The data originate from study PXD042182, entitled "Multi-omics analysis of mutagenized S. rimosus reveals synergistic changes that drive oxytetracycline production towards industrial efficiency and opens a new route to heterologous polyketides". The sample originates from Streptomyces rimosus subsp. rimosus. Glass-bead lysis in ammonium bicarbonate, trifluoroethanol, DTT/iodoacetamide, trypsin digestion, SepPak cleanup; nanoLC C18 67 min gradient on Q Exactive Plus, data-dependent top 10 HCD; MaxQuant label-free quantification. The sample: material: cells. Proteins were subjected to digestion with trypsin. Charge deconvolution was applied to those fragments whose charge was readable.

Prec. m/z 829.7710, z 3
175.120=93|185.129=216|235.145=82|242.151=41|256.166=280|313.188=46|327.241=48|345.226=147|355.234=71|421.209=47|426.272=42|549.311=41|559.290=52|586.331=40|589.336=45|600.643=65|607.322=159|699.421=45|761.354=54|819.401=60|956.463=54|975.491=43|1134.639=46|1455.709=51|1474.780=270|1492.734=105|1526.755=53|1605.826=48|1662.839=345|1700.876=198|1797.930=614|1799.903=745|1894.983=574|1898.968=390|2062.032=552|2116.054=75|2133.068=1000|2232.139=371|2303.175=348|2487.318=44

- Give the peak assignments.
  y1 175.120 | y3 345.226 | y5 607.322 | y7 819.401 | y8 956.463 | y13 1492.734 | y14 1605.826 | y15 1662.839 | y16 1799.903 | y17 1898.968 | y18 2062.032 | y19 2133.068 | y20 2232.139 | y21 2303.175 | b2 185.129 | b3 256.166 | b4 355.234 | b5 426.272 | b6 589.336 | y19-NH3 2116.054 | a4 327.241 | internal AVA 242.151

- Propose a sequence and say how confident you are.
  ALAVAYVHGLGPRPEHPDFDAVR (0.99)

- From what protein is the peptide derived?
  Styrene monooxygenase StyA (styA1, A0ABY3YZ84), residues 176 to 198.

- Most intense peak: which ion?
  Assignment for m/z 2133.068: y19, i.e. the last 19 residues (AYVHGLGPRPEHPDFDAVR), charge 1+.

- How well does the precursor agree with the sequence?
  The calculated m/z equals 829.7679; accordingly, the error equals +3.7 ppm.